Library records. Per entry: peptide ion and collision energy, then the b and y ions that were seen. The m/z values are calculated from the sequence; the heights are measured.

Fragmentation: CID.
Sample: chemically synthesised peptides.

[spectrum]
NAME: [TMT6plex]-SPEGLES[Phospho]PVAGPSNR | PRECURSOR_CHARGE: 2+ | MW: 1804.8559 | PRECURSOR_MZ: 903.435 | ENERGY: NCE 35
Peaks
289.162 : 2.0 y2; 317.202 : 10.0 b1; 350.690 : 1.0 y7^2; 376.194 : 41.0 y3; 399.217 : 1.0 y8^2; 414.255 : 4.0 b2;
473.247 : 15.0 y4; 530.268 : 28.0 y5; 543.298 : 10.0 b3; 547.237 : 2.0 y10^2; 600.319 : 8.0 b4; 601.305 : 27.0 y6;
632.290 : 4.0 y12^2; 696.811 : 10.0 y13^2; 700.374 : 7.0 y7; 713.403 : 12.0 b5; 745.338 : 12.0 y14^2; 797.426 : 100.0 y8;
842.446 : 44.0 b6; 964.425 : 7.0 y9; 1009.444 : 3.0 b7; 1093.467 : 4.0 y10; 1106.497 : 5.0 b8; 1205.565 : 13.0 b9;
1206.551 : 6.0 y11; 1263.573 : 6.0 y12; 1276.602 : 22.0 b10; 1333.624 : 7.0 b11; 1392.615 : 8.0 y13; 1430.677 : 15.0 b12;
1489.668 : 11.0 y14; 1631.752 : 9.0 b14

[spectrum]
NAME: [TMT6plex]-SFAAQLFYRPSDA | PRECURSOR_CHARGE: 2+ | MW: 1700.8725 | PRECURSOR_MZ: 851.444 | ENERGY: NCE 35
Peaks
317.202 : 2.0 b1; 389.167 : 2.0 y4; 464.271 : 3.0 b2; 535.308 : 5.0 b3; 545.268 : 2.0 y5; 606.345 : 5.0 b4;
619.812 : 2.0 y11^2; 657.364 : 17.0 b9^2; 693.346 : 4.0 y12^2; 705.890 : 2.0 b10^2; 708.331 : 4.0 y6; 734.403 : 12.0 b5;
749.406 : 4.0 b11^2; 806.920 : 100.0 b12^2; 968.484 : 3.0 y8; 994.556 : 5.0 b7; 1096.542 : 3.0 y9; 1157.619 : 3.0 b8;
1167.579 : 4.0 y10; 1238.616 : 2.0 y11; 1313.720 : 1.0 b9; 1385.685 : 3.0 y12

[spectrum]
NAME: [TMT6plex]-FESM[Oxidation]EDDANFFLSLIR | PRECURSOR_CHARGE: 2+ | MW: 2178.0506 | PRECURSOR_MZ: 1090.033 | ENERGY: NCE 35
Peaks
377.239 : 16.8 b1; 401.287 : 2.1 y3; 488.319 : 9.5 y4; 505.295 : 4.2 y8^2; 506.281 : 36.8 b2; 593.313 : 15.8 b3;
601.403 : 9.5 y5; 655.841 : 2.1 y11^2; 720.362 : 2.1 y12^2; 740.349 : 6.3 b4; 748.472 : 17.9 y6; 793.880 : 2.1 y13^2;
837.396 : 2.1 y14^2; 869.391 : 10.5 b5; 895.540 : 13.7 y7; 901.917 : 4.2 y15^2; 984.418 : 35.8 b6; 1009.583 : 54.7 y8;
1080.620 : 61.0 y9; 1099.445 : 17.9 b7; 1170.482 : 24.2 b8; 1195.647 : 100.0 y10; 1284.525 : 9.5 b9; 1310.674 : 26.3 y11;
1431.594 : 8.4 b10; 1439.717 : 12.6 y12; 1578.662 : 6.3 b11; 1586.752 : 2.1 y13; 1673.784 : 12.6 y14; 1691.746 : 6.3 b12;
1778.778 : 1.1 b13; 1802.827 : 8.4 y15; 1891.862 : 2.1 b14

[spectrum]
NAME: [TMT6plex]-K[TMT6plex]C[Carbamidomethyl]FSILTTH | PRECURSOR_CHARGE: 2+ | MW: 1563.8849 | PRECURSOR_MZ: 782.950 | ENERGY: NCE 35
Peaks
257.124 : 7.0 y2; 358.172 : 10.0 y3; 409.724 : 2.0 y7^2; 471.256 : 10.0 y4; 491.283 : 13.0 b4^2; 547.825 : 49.0 b5^2;
584.340 : 4.0 y5; 587.428 : 16.0 b1; 604.367 : 88.0 b6^2; 654.891 : 74.0 b7^2; 671.372 : 7.0 y6; 705.415 : 100.0 b8^2;
747.459 : 17.0 b2; 818.441 : 4.0 y7; 894.527 : 9.0 b3; 978.471 : 6.0 y8; 981.559 : 14.0 b4; 1094.643 : 33.0 b5;
1207.727 : 43.0 b6; 1308.775 : 30.0 b7; 1409.823 : 33.0 b8

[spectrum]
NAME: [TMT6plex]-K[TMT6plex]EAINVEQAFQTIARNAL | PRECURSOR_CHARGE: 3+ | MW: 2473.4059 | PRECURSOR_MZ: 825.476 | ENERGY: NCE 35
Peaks
358.739 : 6.8 b2^2; 394.258 : 8.5 b3^2; 450.800 : 10.2 b4^2; 473.283 : 8.5 y4; 507.821 : 27.1 b5^2; 544.320 : 15.3 y5;
557.355 : 25.4 b6^2; 621.877 : 44.1 b7^2; 657.404 : 10.2 y6; 685.906 : 44.1 b8^2; 716.471 : 1.7 b2; 721.424 : 40.7 b9^2;
758.452 : 100.0 y7; 787.508 : 6.8 b3; 787.918 : 5.1 y14^2; 794.959 : 15.3 b10^2; 858.988 : 25.4 b11^2; 886.510 : 18.6 y8;
900.592 : 22.0 b4; 909.512 : 13.6 b12^2; 966.054 : 6.8 b13^2; 1001.572 : 16.9 b14^2; 1014.635 : 5.1 b5; 1033.579 : 25.4 y9;
1079.623 : 13.6 b15^2; 1104.616 : 15.3 y10; 1113.703 : 5.1 b6; 1136.644 : 5.1 b16^2; 1172.163 : 5.1 b17^2; 1232.675 : 10.2 y11;
1242.746 : 6.8 b7; 1361.717 : 6.8 y12; 1370.804 : 1.7 b8

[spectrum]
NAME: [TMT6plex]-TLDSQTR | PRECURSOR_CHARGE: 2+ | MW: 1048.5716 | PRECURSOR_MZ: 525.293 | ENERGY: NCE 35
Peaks
175.119 : 4.0 y1; 276.167 : 1.0 y2; 303.646 : 2.0 y5^2; 331.218 : 4.0 b1; 404.225 : 1.0 y3; 444.302 : 5.0 b2;
491.257 : 100.0 y4; 559.329 : 97.0 b3; 606.284 : 4.0 y5; 646.361 : 3.0 b4; 719.368 : 6.0 y6; 774.419 : 10.0 b5;
875.467 : 9.0 b6

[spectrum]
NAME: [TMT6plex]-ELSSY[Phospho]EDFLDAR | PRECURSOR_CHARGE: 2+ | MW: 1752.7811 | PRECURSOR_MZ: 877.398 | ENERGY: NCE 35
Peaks
246.156 : 14.0 y2; 359.213 : 28.0 b1; 361.183 : 8.0 y3; 433.206 : 2.0 y7^2; 472.297 : 31.0 b2; 474.267 : 10.0 y4;
559.329 : 14.0 b3; 621.336 : 99.0 y5; 641.753 : 2.0 y10^2; 646.361 : 8.0 b4; 698.295 : 7.0 y11^2; 736.362 : 18.0 y6;
865.405 : 6.0 y7; 889.391 : 6.0 b5; 1018.433 : 14.0 b6; 1108.435 : 4.0 y8; 1133.460 : 100.0 b7; 1195.467 : 10.0 y9;
1280.529 : 14.0 b8; 1282.499 : 34.0 y10; 1393.613 : 11.0 b9; 1395.583 : 19.0 y11; 1508.640 : 80.0 b10; 1579.677 : 10.0 b11

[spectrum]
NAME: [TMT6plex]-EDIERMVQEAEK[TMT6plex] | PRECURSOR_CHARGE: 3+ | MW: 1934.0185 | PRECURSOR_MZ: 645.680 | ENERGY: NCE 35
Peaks
359.213 : 8.5 b1; 376.276 : 23.9 y1; 436.737 : 14.1 b5^2; 474.240 : 49.3 b2; 502.258 : 15.5 b6^2; 505.318 : 15.5 y2;
551.792 : 16.9 b7^2; 576.355 : 36.6 y3; 587.324 : 14.1 b3; 610.337 : 31.0 y8^2; 615.821 : 15.5 b8^2; 674.858 : 4.2 y9^2;
680.342 : 32.4 b9^2; 705.398 : 16.9 y4; 715.861 : 8.5 b10^2; 716.366 : 22.5 b4; 731.400 : 100.0 y10^2; 780.382 : 31.0 b11^2;
788.914 : 32.4 y11^2; 833.457 : 19.7 y5; 872.468 : 2.8 b5; 932.525 : 9.9 y6; 1063.566 : 7.0 y7; 1102.576 : 2.8 b7

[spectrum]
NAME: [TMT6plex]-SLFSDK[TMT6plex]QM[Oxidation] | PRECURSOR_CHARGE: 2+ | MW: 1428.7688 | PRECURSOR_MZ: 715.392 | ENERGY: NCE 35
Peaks
317.202 : 10.0 b1; 430.286 : 6.0 b2; 557.294 : 1.0 y7^2; 568.839 : 22.0 b6^2; 577.355 : 17.0 b3; 632.869 : 45.0 b7^2;
651.370 : 46.0 y3; 664.387 : 21.0 b4; 766.397 : 3.0 y4; 779.414 : 100.0 b5; 853.429 : 11.0 y5; 1000.497 : 10.0 y6;
1113.581 : 6.0 y7; 1136.672 : 7.0 b6